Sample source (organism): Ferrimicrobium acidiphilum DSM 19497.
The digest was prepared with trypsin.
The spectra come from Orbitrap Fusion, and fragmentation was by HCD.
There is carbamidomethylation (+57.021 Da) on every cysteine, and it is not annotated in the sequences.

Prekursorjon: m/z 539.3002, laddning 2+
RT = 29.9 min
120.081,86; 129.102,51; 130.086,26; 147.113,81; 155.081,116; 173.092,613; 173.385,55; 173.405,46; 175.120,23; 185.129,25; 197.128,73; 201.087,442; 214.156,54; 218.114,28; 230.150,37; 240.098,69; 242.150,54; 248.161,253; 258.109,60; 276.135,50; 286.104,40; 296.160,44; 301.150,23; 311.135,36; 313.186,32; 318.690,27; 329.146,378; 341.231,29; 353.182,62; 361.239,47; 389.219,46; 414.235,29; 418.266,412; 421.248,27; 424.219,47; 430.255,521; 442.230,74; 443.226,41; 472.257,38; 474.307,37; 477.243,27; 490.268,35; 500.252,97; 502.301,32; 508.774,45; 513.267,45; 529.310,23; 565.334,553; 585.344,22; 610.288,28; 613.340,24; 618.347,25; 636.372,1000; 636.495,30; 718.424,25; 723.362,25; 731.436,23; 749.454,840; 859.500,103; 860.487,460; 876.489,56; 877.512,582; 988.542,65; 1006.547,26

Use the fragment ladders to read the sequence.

Precursor m/z 539.3002 at 2+ works out to 1076.586 Da neutral mass.

y ions: C-terminus first, starting mass water plus a proton (19.018):
y1 147.113: +128.095 = K
y2 248.161: +101.048 = T
y4 418.266: +170.105 = a gap that fits A + V, or G + L/I (order open)
y5 565.334: +147.068 = F
y6 636.372: +71.038 = A
y7 749.454: +113.082 = L/I
y8 877.512: +128.058 = Q
MH+ exceeds the last y ion by 200.08, corresponding to a gap that fits A + E (order open)

Series: b; read from: N-terminus; start: a proton (1.007):
b2 201.087: +200.080 = a gap that fits A + E (order open)
b3 329.146: +128.059 = Q
b4 442.230: +113.084 = L/I
b5 513.267: +71.037 = A

So far the sequence reads [200.080]QLAF[170.105]TK, with masses in place of the unread parts. Leu and Ile weigh the same, so both are written L.

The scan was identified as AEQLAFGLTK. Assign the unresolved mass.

200.080 Da is AE, whose residues add up to 200.080.
170.105 Da is GL, whose residues add up to 170.106.
The whole peptide comes to 1076.587 Da, against 1076.586 measured.

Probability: 0.99
Peak labels:
120.081 imm. F
129.102 y1-H2O
130.086 y1-NH3
147.113 y1
173.092 a2
185.129 internal-LA
201.087 b2
214.156 internal-QL-CO
230.150 y2-H2O
240.098 internal-EQ-H2O
242.150 internal-QL
248.161 y2
258.109 internal-EQ
276.135 internal-AFG
301.150 a3
311.135 b3-H2O
313.186 internal-QLA
318.690 y6^2+
329.146 b3
389.219 internal-LAFG
414.235 a4
418.266 y4
424.219 b4-H2O
430.255 y8-H2O^2+
442.230 b4
513.267 b5
565.334 y5
636.372 y6
749.454 y7
859.500 y8-H2O
860.487 y8-NH3
877.512 y8
988.542 y9-H2O